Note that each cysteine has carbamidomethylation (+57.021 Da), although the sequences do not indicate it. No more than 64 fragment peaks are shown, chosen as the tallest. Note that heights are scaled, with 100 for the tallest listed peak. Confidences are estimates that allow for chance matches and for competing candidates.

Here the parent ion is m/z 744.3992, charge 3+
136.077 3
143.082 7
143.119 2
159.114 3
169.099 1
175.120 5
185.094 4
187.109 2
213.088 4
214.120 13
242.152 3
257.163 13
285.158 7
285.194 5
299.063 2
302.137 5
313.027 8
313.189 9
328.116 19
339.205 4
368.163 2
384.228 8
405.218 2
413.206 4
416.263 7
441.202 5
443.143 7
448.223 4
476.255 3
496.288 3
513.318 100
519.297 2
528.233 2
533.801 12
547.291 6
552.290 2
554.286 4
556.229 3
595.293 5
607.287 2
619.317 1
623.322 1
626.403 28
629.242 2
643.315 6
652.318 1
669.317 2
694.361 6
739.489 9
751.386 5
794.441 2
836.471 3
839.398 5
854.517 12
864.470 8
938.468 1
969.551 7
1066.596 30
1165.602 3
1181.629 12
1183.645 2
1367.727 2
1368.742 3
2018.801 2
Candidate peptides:
1. AAAVAYFGISVDPDDILPGALR (confident, 99%)
Mods: none; Matched intensity: 85%; Neutral mass: 2230.176 Da
Assignments:
* 513.318 = y5
* 1066.596 = y10
* 626.403 = y6
* 328.116 = int. DPD
* 214.120 = b3
* 257.163 = y5(2+)
* 533.801 = y10(2+)
* 854.517 = y8
* 1181.629 = y11
* 739.489 = y7
* 313.189 = b4
* 864.470 = b9
* 384.228 = b5
* 443.143 = int. DPDD
* 969.551 = y9
* 416.263 = y4
* 143.082 = b2
* 694.361 = b7
* 547.291 = b6
* 285.194 = a4
* 751.386 = b8
* 175.120 = y1
* 441.202 = int. PDDI
* 302.137 = int. SVD
* 339.205 = int. LPGA
* 185.094 = int. DP-CO
* 213.088 = int. DP
* 554.286 = int. PDDIL
* 1165.602 = b12
* 496.288 = y5-NH3
* 242.152 = int. AAV
* 136.077 = imm Y
* 159.114 = int. SV-CO
* 836.471 = a9
* 187.109 = int. SV
* 405.218 = int. AVAY
* 368.163 = int. YFG
* 1367.727 = y13
* 519.297 = a6
* 169.099 = int. SV-H2O

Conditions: The origin of the sample is Homo sapiens. The proteins had been digested by trypsin. The fragmentation method was HCD.